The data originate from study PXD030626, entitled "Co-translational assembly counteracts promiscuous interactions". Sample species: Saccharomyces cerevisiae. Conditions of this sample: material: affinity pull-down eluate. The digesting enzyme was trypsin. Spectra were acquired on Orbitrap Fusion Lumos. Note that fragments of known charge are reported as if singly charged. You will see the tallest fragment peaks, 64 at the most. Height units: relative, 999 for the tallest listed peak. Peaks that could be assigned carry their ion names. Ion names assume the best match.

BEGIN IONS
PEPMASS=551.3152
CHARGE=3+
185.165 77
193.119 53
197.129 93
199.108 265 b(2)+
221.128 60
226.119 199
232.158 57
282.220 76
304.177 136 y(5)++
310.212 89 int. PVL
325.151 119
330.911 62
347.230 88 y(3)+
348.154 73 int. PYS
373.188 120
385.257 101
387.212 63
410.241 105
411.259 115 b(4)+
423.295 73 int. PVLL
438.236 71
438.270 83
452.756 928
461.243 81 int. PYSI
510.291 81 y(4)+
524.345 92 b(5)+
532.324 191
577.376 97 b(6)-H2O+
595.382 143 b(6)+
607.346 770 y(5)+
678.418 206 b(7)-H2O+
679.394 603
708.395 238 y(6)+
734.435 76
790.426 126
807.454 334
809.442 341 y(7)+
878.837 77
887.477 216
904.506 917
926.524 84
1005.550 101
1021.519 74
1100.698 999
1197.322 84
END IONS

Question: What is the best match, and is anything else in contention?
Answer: TPVLLATFTTPYSIK
Confidence: 99%

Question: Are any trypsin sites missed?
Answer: None present.

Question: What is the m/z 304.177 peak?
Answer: m/z 304.177 is due to y(5)++, that is, the last 5 residues (PYSIK), charge 2+.

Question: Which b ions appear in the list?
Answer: b2, b4, b5 and b6.

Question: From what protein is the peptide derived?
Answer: Pre-rRNA-processing protein IPI3 (IPI3, P53877), residues 247 to 261.